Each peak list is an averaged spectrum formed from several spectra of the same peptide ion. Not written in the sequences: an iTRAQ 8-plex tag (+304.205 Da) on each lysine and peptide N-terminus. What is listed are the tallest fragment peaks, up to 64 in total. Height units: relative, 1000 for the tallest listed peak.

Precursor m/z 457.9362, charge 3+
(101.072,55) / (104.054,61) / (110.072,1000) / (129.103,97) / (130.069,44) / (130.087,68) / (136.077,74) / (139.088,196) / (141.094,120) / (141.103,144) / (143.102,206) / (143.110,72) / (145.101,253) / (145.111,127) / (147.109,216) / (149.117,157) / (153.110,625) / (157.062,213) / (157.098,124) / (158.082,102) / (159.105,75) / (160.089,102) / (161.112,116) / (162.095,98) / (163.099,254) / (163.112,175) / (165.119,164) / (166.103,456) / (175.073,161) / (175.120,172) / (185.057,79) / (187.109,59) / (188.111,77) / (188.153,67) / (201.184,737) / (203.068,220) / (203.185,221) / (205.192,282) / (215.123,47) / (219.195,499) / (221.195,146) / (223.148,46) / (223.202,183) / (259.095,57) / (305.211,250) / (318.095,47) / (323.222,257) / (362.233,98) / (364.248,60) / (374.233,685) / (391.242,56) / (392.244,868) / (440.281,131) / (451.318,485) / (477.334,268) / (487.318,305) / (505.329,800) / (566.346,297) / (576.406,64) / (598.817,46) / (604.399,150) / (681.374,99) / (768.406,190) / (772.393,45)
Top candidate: SLVSDDK [99%]
Chemical formula: C45[13C]14H102N14[15N]2O20 | Explained intensity: 28% | Bond coverage: 6 of 6 | Protein match: PTS system glucose-specific EIIA component (crr, P69783) | Protein positions: 9-15 | Order not shown by the fragments: none
Annotation: tag ion = 305.211 | internal SDD = 318.095 | a1 = 364.248 | b1 = 392.244 | y1 = 451.318 | a2 = 477.334 | b2-H2O = 487.318 | b2 = 505.329 | y2 = 566.346 | a3 = 576.406 | b3 = 604.399 | y3 = 681.374 | y4 = 768.406

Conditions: Species of origin: Escherichia coli. Tandem mass spectra were obtained by HCD.